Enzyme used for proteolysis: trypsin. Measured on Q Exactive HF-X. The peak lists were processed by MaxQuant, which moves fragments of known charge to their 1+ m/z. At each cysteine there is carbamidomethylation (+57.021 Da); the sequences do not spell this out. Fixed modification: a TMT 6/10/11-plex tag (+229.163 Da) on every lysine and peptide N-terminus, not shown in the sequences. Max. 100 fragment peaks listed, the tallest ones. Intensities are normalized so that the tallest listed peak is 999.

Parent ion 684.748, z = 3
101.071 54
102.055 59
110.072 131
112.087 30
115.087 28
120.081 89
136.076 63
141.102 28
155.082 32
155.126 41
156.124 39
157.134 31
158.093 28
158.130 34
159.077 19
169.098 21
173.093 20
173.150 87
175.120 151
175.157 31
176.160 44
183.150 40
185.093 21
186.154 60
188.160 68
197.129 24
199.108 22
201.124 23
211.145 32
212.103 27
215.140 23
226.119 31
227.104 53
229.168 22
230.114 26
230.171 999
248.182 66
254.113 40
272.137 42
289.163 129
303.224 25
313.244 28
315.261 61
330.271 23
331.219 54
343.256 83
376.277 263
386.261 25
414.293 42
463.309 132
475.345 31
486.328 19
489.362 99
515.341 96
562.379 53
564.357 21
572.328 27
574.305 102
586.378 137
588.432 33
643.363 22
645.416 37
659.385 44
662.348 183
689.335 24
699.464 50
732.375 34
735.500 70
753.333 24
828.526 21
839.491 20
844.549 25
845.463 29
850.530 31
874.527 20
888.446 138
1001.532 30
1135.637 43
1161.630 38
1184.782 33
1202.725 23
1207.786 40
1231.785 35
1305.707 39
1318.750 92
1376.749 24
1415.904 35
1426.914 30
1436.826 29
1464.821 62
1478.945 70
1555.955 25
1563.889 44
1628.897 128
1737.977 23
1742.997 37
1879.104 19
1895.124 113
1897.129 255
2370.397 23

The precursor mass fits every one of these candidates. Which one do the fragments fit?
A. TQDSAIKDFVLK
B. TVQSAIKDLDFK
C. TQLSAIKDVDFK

The answer is A. b and y ions matched in the spectrum: 15 for A, 2 for B and 3 for C.

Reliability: firm, 99%
Peak annotations: 101.07: imm(Q), 120.08: imm(F), 230.17: tag ion, 303.22: a1, 331.22: b1, 376.28: y1, 489.36: y2, 574.31: b3, 588.43: y3, 659.39: b8++, 732.38: b5, 735.50: y4, 845.46: b6, 850.53: y5, 1202.73: b7, 1207.79: y6, 1436.83: a9, 1464.82: b9, 1478.95: y9, 1563.89: b10